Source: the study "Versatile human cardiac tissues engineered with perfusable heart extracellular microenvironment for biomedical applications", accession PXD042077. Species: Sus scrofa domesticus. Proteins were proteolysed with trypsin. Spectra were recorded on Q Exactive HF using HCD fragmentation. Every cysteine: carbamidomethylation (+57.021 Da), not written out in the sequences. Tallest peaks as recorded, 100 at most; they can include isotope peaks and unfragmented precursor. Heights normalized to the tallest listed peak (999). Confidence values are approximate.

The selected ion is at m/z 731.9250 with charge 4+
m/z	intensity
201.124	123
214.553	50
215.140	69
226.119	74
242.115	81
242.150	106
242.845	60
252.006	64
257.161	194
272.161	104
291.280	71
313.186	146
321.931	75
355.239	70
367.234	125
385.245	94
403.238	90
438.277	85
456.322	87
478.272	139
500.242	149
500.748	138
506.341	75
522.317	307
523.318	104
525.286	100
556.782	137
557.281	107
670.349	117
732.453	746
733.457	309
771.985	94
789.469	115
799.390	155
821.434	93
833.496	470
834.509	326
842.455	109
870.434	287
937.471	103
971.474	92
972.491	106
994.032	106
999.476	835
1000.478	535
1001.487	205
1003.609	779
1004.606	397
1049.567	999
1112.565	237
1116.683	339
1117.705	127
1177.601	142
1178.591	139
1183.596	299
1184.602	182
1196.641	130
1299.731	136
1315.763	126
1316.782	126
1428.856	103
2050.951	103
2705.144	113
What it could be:
1. LVRGEDEAELALSLLAQLGITPLPLHR, 90%
Monoisotopic mass: 2923.6495 Da; Error: +7.3 ppm; Bonds covered: 12 of 26; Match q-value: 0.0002; Neutral mass: 2923.671 Da; Stretches of unproven order: L1-D6, L12-L14, A16-Q17, G19-I20, T21-L23, P24-R27
Annotated peaks:
int(LS)	201.124
int(IT)	215.140
int(QL)	242.150
int(ALS)	272.161
int(LAQ)	313.186
int(LALS)	385.245
b9(2+)	500.242
b9(2+) M+1	500.748
y4	522.317
y4 M+1	523.318
b10(2+)	556.782
b10(2+) M+1	557.281
b6	670.349
b7	799.390
y7	833.496
b8	870.434
a9	971.474
b9	999.476
b9 M+1	1000.478
b9 M+2	1001.487
y9	1003.609
y9 M+1	1004.606
b10	1112.565
y10	1116.683
b11	1183.596
b11 M+1	1184.602
y12	1315.763
y13	1428.856